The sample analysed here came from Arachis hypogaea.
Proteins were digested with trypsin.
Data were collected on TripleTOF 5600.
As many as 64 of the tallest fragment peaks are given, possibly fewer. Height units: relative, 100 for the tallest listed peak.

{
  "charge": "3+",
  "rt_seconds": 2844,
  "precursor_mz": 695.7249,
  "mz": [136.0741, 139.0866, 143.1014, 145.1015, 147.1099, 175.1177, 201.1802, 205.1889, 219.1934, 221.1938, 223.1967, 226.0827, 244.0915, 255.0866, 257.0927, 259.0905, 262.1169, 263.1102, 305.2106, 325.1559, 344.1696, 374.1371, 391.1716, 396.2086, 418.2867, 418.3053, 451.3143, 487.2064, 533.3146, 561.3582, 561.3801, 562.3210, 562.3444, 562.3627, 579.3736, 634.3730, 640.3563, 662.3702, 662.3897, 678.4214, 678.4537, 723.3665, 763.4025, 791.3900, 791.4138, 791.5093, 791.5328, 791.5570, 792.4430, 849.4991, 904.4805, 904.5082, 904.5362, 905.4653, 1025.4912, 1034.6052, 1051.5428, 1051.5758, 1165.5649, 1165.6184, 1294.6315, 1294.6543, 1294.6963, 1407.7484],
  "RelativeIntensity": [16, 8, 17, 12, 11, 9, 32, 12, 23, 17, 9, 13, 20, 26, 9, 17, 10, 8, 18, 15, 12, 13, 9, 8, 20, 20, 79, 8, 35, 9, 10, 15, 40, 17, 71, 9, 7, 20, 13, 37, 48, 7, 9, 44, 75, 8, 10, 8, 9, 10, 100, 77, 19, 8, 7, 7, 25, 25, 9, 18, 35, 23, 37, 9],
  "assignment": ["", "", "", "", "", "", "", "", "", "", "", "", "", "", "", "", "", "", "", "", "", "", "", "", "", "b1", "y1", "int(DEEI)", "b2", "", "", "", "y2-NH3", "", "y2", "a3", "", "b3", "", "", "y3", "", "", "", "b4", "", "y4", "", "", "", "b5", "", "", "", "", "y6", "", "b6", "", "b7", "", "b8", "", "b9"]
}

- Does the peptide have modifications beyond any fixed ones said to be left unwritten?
  Yes, an iTRAQ 8-plex tag on the N-terminus and an iTRAQ 8-plex tag on K12.

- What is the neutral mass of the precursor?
  (m/z − 1.00728) × 3 = 2084.153 Da.

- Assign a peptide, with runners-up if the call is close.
  [iTRAQ8plex]-LDEEIFNELVQK[iTRAQ8plex]
Confidence in the match: 0.99

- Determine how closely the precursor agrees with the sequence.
  From the calculated m/z, 695.7278, an error of -4.1 ppm follows.